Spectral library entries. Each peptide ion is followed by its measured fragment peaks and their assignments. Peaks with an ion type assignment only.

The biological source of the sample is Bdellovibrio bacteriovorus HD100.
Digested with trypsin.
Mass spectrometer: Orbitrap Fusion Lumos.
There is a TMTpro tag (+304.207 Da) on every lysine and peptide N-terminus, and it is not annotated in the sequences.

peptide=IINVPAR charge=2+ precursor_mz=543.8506
```
645.43/999 = b3
326.18/953 = y3-NH3
418.30/735 = b1
744.49/640 = b4
343.21/617 = y3
531.38/459 = b2
669.40/366 = y6
305.21/283 = intact tag
390.30/276 = a1
442.28/267 = y4
716.50/194 = a4
539.29/150 = y5-NH3
556.32/127 = y5
425.25/113 = y4-NH3
229.13/102 = y2-NH3
617.43/55 = a3
246.16/45 = y2
```
Match probability: 0.99

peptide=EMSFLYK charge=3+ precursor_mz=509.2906
```
451.32/999 = y1
614.38/814 = y2
652.33/680 = b3
799.40/492 = b4
634.32/404 = b3-H2O
120.08/394 = imm(F)
136.08/338 = imm(Y)
771.40/266 = a4
434.26/259 = b1
565.30/241 = b2
781.39/137 = b4-H2O
727.47/113 = y3
912.48/100 = b5
305.21/96 = intact tag
624.33/87 = a3
406.26/37 = a1
307.70/36 = y2 2+
537.30/35 = a2
```
Match probability: 0.99

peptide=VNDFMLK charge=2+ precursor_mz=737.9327
```
451.32/999 = y1
633.35/832 = b3
911.46/567 = b5
404.28/496 = b1
780.42/492 = b4
842.51/490 = y4
1024.55/446 = b6
305.21/442 = intact tag
564.40/405 = y2
695.44/387 = y3
1071.58/346 = y6
376.29/241 = a1
957.54/170 = y5
518.32/139 = b2
883.46/137 = a5
729.42/100 = p-NH3 2+
996.56/84 = a6
377.14/78 = NDF internal
1054.56/39 = y6-NH3
```
Match probability: 0.99

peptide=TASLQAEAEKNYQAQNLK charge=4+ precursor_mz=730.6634
```
451.32/999 = y1
305.21/452 = intact tag
876.50/373 = b6
564.40/335 = y2
677.41/333 = b4
678.44/313 = y3
805.47/257 = b5
564.33/250 = b3
877.54/214 = y5
819.47/209 = b10 2+
958.02/160 = b12 2+
546.32/150 = b3-H2O
1076.58/136 = b8
858.00/123 = y9 2+
477.30/115 = b2
```
Match probability: 0.99